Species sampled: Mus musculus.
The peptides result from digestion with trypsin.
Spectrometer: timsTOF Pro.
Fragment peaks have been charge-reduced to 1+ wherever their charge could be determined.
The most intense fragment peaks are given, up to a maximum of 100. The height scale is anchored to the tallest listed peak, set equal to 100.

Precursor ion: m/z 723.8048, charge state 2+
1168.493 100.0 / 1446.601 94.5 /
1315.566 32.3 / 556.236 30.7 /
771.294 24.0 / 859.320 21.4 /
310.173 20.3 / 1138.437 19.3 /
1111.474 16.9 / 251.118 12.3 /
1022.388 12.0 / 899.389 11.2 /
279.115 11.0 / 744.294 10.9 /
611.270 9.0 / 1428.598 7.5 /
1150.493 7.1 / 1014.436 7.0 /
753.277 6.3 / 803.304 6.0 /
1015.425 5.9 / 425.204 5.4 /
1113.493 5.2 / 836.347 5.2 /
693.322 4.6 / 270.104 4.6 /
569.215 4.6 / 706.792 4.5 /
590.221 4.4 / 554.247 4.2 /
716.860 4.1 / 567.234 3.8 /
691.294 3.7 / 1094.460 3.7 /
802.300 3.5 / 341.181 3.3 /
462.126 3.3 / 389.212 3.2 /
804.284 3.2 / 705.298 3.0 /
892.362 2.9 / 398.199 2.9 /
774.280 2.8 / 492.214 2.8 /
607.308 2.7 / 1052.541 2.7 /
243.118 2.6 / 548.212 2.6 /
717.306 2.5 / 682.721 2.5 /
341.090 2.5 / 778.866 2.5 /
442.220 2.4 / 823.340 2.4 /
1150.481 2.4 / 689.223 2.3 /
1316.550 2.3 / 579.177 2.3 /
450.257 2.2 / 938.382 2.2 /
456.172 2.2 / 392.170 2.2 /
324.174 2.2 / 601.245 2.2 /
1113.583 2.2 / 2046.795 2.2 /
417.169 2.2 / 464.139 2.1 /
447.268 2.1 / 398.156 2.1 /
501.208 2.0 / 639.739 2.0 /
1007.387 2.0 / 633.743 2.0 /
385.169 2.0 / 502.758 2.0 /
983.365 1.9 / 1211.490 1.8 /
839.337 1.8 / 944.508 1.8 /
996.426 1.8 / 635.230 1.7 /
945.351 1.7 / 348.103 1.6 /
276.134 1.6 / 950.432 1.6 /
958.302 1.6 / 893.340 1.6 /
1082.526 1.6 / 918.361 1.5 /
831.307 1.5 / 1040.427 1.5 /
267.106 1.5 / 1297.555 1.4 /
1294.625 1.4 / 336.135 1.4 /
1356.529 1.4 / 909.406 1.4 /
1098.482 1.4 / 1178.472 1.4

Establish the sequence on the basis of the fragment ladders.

The precursor ion at m/z 723.8048 carries charge 2+, so its neutral mass is 1445.595 Da.

For the y series, read from the C-terminus and start from water plus a proton (19.018):
y2 310.173: +291.155 = maybe K + Y; order not shown
y3 425.204: +115.031 = D
y4 554.247: +129.043 = E
y5 611.270: +57.023 = G
y6 771.294: +160.024 = C(+57.02)
y7 899.389: +128.095 = K
y9 1111.474: +212.085 = maybe D + P; order not shown
y10 1168.493: +57.019 = G
y11 1315.566: +147.073 = F
Remainder from the last y ion to MH+: 131.04 = M

b series from the N-terminal end, starting value H+ (1.007):
b2 279.115: +278.108 = maybe D + Y, or F + M; order not shown
b3 336.135: +57.020 = G
b5 548.212: +212.077 = maybe D + P; order not shown
b7 836.347: +288.135 = maybe C(+57.02) + K; order not shown

Putting the steps together: MFG[212.077]KC[Carbamidomethyl]GED[291.155]. This is not a full sequence.

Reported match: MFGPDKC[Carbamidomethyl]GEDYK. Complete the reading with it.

PD weighs 212.080, for the gap of 212.077.
YK weighs 291.158, for the gap of 291.155.
Total: 1445.596 Da calculated, 1445.595 Da from the precursor.

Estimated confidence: firm, 99%
Annotation:
mz,ion
310.173,y2
425.204,y3
554.247,y4
611.270,y5
771.294,y6
899.389,y7
1014.436,y8
1111.474,y9
556.236,y9^2
1168.493,y10
1315.566,y11
279.115,b2
336.135,b3
548.212,b5
836.347,b7
1022.388,b9
569.215,b10^2
753.277,y6-H2O
996.426,y8-H2O
1094.460,y9-NH3
1150.481,y10-H2O
1297.555,y11-H2O
251.118,a2
1446.601,parent
341.181,PDK internal
398.199,GPDK internal
462.126,C[Carbamidomethyl]GED internal
501.208,PDKC[Carbamidomethyl] internal